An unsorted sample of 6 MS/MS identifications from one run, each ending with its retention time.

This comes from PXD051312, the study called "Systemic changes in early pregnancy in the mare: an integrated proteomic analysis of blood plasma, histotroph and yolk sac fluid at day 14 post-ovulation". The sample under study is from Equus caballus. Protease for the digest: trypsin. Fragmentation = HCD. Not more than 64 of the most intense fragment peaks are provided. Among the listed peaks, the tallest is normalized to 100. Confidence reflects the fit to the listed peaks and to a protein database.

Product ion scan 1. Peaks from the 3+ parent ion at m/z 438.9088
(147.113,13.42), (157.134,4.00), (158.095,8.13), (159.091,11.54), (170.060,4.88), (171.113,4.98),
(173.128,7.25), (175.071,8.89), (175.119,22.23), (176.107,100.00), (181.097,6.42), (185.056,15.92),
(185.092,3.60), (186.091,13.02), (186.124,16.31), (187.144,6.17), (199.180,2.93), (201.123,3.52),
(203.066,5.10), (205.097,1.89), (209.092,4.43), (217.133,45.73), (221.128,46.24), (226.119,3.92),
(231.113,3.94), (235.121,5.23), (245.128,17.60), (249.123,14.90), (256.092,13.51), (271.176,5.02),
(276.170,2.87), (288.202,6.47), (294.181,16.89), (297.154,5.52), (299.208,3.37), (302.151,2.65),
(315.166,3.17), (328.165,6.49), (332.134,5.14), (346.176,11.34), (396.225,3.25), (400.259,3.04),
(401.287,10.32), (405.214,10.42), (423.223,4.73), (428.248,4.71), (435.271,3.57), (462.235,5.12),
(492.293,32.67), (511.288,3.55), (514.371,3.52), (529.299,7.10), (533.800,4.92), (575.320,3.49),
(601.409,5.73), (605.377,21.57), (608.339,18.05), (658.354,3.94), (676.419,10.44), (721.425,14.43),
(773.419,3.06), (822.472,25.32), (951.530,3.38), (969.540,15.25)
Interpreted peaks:
147.113  y1+
294.181  y2+
423.223  y3+
608.339  y5+
721.425  y6+
822.472  y7+
969.540  y8+
533.800  y9++
249.123  b2+
346.176  b3+
276.170  y2-H2O+
405.214  y3-H2O+
951.530  y8-H2O+
575.320  y10-H2O++
231.113  b2-H2O+
328.165  b3-H2O+
221.128  a2+
297.154  int(GKE-H2O)
299.208  int(LGK)
315.166  int(GKE)
428.248  int(LGKE)
462.235  int(GKEF)
Top candidate: FTPFTLGKEFK (confidence 99%)
RT: 73.9 min

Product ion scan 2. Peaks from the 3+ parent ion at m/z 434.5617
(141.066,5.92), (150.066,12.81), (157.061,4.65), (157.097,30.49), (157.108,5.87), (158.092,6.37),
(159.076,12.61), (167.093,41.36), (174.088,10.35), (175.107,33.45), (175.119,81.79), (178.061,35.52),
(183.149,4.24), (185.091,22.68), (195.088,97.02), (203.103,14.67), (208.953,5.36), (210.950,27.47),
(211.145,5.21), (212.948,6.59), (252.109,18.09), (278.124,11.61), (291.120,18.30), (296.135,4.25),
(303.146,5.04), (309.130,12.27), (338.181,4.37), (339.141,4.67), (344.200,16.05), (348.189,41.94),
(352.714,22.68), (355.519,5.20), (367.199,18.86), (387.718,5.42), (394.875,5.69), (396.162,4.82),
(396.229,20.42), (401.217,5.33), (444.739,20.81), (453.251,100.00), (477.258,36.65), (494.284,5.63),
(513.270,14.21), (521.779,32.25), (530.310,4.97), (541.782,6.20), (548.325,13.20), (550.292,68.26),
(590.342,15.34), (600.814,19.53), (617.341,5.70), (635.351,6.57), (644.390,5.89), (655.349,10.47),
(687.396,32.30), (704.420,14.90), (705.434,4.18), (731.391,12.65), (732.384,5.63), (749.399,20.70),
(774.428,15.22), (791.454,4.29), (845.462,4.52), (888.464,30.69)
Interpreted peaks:
175.119  y1+
494.284  y3+
704.420  y5+
352.714  y5++
791.454  y6+
396.229  y6++
453.251  y7++
521.779  y8++
348.189  y8+++
550.292  y9++
367.199  y9+++
600.814  y10++
203.103  b2+
157.108  y1-H2O+
158.092  y1-NH3+
477.258  y3-NH3+
590.342  y4-NH3+
687.396  y5-NH3+
344.200  y5-NH3++
774.428  y6-NH3+
387.718  y6-NH3++
888.464  y7-NH3+
444.739  y7-NH3++
513.270  y8-NH3++
541.782  y9-NH3++
185.091  b2-H2O+
291.120  b6-NH3++
175.107  a2+
141.066  int(TG-H2O)
159.076  int(TG)
167.093  int(GH-CO)
183.149  int(PL-CO)
195.088  int(GH)
211.145  int(PL)
252.109  int(HN)
278.124  int(TGH-H2O)
296.135  int(TGH)
309.130  int(GHN)
339.141  int(HNS)
396.162  int(GHNS)
530.310  int(PLYR)
Top candidate: TTGHNSPLYRR (confidence 99%)
RT: 24.1 min

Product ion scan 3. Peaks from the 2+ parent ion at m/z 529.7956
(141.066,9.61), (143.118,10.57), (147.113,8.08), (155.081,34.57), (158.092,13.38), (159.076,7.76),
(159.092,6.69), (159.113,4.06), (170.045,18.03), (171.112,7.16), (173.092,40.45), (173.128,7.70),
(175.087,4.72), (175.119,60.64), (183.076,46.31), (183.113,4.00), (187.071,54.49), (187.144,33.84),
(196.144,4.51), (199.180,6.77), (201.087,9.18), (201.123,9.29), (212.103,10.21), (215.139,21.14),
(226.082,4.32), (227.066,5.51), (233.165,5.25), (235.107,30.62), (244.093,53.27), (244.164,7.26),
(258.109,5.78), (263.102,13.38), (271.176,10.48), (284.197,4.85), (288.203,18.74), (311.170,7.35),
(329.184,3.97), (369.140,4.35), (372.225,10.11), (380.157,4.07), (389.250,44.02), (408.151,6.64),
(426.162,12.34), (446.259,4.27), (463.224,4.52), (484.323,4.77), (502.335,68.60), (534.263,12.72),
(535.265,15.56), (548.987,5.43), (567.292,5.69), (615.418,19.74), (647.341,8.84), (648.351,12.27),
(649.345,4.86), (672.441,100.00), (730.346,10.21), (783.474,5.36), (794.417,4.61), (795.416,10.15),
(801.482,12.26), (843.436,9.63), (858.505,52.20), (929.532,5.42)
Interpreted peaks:
175.119  y1+
288.203  y2+
389.250  y3+
502.335  y4+
615.418  y5+
672.441  y6+
801.482  y7+
858.505  y8+
929.532  y9+
201.087  b2+
258.109  b3+
158.092  y1-NH3+
271.176  y2-NH3+
372.225  y3-NH3+
484.323  y4-H2O+
783.474  y7-H2O+
183.076  b2-H2O+
369.140  b4-H2O+
426.162  b5-H2O+
173.092  a2+
143.118  int(GL-CO)
159.076  int(GE-CO)
171.112  int(GL)
187.071  int(GE)
187.144  int(LT-CO)
215.139  int(LT)
226.082  int(GEG-H2O)
244.093  int(GEG)
284.197  int(GLL)
Top candidate: EAGEGLLTLR (confidence 99%)
RT: 67.0 min

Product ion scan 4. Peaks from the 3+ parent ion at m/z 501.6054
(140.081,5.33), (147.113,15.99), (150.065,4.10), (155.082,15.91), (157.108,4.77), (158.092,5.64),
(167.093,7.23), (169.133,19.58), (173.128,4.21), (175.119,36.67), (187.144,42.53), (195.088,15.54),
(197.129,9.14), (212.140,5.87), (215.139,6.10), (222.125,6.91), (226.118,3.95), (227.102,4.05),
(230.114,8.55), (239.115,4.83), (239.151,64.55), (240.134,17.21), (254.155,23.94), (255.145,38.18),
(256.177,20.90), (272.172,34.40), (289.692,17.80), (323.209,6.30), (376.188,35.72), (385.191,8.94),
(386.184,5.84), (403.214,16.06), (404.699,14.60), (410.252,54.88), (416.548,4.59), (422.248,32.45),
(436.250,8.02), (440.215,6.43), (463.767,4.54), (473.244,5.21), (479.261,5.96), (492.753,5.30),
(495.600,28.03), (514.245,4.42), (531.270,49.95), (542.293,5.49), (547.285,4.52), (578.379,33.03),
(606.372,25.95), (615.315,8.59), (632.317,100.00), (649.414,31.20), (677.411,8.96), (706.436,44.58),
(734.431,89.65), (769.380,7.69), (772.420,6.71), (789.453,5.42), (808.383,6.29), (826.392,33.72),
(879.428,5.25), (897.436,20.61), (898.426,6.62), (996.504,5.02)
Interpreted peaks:
175.119  y1+
272.172  y2+
403.214  y3+
531.270  y4+
632.317  y5+
769.380  y6+
385.191  y6++
826.392  y7+
897.436  y8+
996.504  y9+
547.285  y10++
416.548  y12+++
256.177  b2+
410.252  b4+
254.155  b5++
606.372  b6+
677.411  b7+
734.431  b8+
436.250  b9++
157.108  y1-H2O+
158.092  y1-NH3+
255.145  y2-NH3+
386.184  y3-NH3+
514.245  y4-NH3+
376.188  y6-H2O++
808.383  y7-H2O+
404.699  y7-H2O++
879.428  y8-H2O+
440.215  y8-H2O++
615.315  y12-H2O++
239.151  b2-NH3+
542.293  b11-NH3++
578.379  a6+
649.414  a7+
706.436  a8+
495.600  precursor-H2O+++
155.082  int(PG)
167.093  int(GH-CO)
169.133  int(PV-CO)
195.088  int(GH)
197.129  int(PV)
230.114  int(TQ)
239.115  int(HT)
479.261  int(PGPVAG)
Top candidate: VRPGPVAGHTQMPR (confidence 99%)
RT: 34.0 min

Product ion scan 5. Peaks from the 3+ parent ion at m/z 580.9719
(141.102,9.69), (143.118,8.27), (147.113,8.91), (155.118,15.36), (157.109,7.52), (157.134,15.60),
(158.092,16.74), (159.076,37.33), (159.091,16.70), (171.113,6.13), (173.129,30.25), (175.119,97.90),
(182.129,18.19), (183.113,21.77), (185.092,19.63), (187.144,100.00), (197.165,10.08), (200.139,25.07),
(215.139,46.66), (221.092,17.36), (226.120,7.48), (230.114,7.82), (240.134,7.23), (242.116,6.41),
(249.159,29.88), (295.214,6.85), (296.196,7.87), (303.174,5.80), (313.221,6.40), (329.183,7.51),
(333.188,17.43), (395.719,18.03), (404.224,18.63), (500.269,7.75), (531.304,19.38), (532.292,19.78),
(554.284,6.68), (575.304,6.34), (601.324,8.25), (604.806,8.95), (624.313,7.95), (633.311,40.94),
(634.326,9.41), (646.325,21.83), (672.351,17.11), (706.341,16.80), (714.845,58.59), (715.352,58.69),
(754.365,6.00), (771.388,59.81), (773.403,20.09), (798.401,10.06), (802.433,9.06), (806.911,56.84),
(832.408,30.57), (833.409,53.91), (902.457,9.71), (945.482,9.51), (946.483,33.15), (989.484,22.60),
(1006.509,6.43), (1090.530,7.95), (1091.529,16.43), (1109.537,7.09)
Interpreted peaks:
175.119  y1+
395.719  y6++
1006.509  y8+
554.284  y9++
604.806  y10++
633.311  y11++
714.845  y12++
771.388  y13++
806.911  y14++
200.139  b2+
313.221  b3+
157.109  y1-H2O+
158.092  y1-NH3+
500.269  y3-NH3+
601.324  y4-NH3+
672.351  y5-NH3+
773.403  y6-NH3+
902.457  y7-NH3+
989.484  y8-NH3+
1090.530  y9-NH3+
624.313  y11-H2O++
706.341  y12-NH3++
798.401  y14-NH3++
182.129  b2-H2O+
183.113  b2-NH3+
295.214  b3-H2O+
296.196  b3-NH3+
575.304  precursor-NH3+++
159.076  int(GT)
221.092  int(YG)
159.091  W immonium
715.352  y12++ 13C
Top candidate: KALYGTTSETATWRR (confidence 99%)
RT: 42.2 min

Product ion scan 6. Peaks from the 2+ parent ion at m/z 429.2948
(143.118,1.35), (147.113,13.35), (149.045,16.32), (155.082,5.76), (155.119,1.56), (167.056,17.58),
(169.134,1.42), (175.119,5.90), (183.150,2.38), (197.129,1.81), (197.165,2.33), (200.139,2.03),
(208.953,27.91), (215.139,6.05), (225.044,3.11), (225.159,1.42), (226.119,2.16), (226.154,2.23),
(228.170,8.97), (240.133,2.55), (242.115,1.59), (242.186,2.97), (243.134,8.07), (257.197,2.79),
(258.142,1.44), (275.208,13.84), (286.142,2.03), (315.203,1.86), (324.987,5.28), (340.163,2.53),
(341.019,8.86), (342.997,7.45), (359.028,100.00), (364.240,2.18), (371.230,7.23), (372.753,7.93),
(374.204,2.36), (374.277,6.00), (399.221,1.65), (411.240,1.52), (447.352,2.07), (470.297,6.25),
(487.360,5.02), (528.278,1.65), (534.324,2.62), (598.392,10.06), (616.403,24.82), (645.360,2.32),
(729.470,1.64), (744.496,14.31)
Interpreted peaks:
147.113  y1+
275.208  y2+
374.277  y3+
487.360  y4+
616.403  y5+
744.496  y6+
372.753  y6++
242.186  b2+
371.230  b3+
257.197  y2-H2O+
598.392  y5-H2O+
364.240  y6-NH3++
225.159  b2-NH3+
470.297  int(KEIV)
Top candidate: IKEIVKK (confidence 99%)
RT: 22.5 min